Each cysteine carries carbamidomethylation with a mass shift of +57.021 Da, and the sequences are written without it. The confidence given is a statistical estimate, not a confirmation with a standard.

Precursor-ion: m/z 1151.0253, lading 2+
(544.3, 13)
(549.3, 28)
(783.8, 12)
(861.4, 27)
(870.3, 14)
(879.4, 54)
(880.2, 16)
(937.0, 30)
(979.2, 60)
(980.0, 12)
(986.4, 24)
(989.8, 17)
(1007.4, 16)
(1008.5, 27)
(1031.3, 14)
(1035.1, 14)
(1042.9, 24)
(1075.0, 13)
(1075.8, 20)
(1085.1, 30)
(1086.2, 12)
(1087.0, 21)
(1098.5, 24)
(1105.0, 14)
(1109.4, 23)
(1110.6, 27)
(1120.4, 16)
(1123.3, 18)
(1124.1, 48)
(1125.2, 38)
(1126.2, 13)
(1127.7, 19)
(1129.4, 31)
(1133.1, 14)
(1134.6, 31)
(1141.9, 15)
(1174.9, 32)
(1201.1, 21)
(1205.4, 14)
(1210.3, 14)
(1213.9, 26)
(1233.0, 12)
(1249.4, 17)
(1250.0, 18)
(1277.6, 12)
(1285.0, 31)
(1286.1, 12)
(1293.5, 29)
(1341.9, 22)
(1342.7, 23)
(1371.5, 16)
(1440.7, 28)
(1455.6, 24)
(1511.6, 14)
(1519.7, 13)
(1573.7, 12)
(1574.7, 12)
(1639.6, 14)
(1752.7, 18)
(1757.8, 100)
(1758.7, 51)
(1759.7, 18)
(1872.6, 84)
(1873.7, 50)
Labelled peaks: 549.3: y5, 861.4: y8 +AQI, 1008.5: y9 +F, 1371.5: y12 +TDF, 1573.7: y14 +DS, 1757.8: y16 +PS, 879.4: y16++, 1872.6: y17 +D, 937.0: y17++, 986.4: y18++ +V, 1042.9: y19++ +L, 544.3: b5, 1293.5: b12, 1511.6: b14 +FA, 1639.6: b15 +Q, 1752.7: b16 +I, 1440.7: b13 or y13-H2O, 1141.9: p-H2O++, 1574.7: y14 isotope, 1758.7: y16 isotope, 1873.7: y17 isotope
First choice: DTLVDPSDSTDFFAQIASEDK
Chance of being right: 99%
Precursor mass error: +1.2 ppm
Share of listed intensity explained: 43%
Cleavages seen: 11 of 20
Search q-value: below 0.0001
Measured neutral mass: 2300.036 Da
Order not fixed by the main ion series: D1-T2, P6-S7, D8-S9, T10-F12, A17-K21

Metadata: The sample was sourced from Eubacterium limosum. Sample conditions: strain: ATCC 8486; genome: CP019962.1; material: cells; treatment: gamma-butyrobetaine as growth substrate; dose: 50 mM; medium: defined anaerobic low salt medium. Cleaved with trypsin. Data acquired on Orbitrap Fusion. Expect fragment mass errors of up to 0.5 m/z.